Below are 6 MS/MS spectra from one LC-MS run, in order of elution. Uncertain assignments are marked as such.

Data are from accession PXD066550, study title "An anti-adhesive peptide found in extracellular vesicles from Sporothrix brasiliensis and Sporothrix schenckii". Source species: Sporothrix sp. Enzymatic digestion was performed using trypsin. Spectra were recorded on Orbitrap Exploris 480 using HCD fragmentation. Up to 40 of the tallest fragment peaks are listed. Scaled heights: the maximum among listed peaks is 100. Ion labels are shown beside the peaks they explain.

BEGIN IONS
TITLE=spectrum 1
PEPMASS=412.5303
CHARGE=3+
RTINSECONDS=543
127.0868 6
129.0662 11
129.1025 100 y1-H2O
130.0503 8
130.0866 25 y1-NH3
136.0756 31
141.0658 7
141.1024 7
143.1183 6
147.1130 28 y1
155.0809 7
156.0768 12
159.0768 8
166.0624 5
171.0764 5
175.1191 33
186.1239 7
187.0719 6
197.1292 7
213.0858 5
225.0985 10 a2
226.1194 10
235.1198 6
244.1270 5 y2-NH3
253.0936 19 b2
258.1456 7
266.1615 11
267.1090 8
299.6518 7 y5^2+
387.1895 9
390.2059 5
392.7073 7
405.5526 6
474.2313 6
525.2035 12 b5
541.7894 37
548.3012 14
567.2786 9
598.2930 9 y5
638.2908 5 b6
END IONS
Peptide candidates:
  DHSNAIHEANK: probable, 90%
Matched intensity: 42%
Measured neutral mass: 1234.569 Da

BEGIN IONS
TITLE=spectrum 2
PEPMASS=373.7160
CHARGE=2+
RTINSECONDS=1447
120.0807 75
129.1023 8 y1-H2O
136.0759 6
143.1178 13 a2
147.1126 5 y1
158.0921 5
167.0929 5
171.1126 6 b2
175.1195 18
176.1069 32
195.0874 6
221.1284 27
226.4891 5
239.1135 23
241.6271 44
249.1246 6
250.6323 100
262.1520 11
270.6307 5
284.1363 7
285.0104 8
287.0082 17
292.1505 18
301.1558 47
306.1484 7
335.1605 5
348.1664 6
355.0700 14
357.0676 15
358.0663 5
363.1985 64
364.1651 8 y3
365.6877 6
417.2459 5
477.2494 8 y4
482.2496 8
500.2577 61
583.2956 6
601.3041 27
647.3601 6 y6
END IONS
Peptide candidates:
  VAVLGC[Carbamidomethyl]K: probable, 90%
Matched intensity: 7%
Measured neutral mass: 745.417 Da

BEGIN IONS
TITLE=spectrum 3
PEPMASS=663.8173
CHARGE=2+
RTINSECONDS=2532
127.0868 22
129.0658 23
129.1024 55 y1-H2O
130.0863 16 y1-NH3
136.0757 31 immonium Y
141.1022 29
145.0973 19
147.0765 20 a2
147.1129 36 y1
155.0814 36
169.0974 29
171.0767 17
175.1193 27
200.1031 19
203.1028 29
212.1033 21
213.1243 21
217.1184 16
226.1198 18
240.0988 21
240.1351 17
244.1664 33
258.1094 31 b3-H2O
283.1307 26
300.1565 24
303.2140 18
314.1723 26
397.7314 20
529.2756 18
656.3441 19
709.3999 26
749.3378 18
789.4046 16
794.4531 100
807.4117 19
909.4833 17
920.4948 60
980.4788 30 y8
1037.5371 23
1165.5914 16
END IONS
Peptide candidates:
  SSTASTTFYYAK: uncertain, 60%
Measured neutral mass: 1325.620 Da

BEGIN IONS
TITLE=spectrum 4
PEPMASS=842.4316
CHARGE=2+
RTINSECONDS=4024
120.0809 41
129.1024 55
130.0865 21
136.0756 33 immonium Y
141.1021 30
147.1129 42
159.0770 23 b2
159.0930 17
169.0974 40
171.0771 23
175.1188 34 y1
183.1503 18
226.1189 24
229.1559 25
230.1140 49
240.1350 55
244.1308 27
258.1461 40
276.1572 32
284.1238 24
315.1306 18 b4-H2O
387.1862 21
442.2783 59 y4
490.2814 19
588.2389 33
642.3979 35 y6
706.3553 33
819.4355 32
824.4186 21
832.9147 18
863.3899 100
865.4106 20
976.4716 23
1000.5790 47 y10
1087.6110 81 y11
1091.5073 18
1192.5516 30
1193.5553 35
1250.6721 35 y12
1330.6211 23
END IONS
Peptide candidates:
  SASSTYSGSTISLPLGR: probable, 90%
Matched intensity: 27%
Measured neutral mass: 1682.849 Da

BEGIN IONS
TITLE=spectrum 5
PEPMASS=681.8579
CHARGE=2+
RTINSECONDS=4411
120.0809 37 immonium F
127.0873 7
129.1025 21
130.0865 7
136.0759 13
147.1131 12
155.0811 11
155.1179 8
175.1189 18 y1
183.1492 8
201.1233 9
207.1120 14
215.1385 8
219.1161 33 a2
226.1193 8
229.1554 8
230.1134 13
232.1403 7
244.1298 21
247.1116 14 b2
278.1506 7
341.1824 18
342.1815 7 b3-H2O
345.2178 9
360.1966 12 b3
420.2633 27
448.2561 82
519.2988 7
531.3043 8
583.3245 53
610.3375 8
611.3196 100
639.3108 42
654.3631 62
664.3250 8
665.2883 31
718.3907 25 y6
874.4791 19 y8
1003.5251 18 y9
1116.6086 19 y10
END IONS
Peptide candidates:
  M[Oxidation]VIEGVPAEFVR: uncertain, 45%
  M[Oxidation]VLEGVPAEFVR: uncertain, 45%
These differ only by I and L, which have the same mass.
Measured neutral mass: 1361.701 Da

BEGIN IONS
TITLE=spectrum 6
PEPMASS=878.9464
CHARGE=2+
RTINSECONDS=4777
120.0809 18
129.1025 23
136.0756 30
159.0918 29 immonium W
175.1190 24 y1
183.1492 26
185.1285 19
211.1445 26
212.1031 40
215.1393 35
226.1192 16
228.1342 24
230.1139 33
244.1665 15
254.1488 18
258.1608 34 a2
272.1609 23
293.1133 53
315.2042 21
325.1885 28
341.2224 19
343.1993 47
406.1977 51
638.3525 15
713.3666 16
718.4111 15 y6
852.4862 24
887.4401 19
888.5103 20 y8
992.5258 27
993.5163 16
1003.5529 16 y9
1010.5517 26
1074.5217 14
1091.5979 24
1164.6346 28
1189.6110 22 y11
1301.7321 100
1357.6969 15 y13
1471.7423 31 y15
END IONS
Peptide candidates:
  WVGGPAGEDGLLLETSR: probable, 90%
Matched intensity: 19%
Measured neutral mass: 1755.878 Da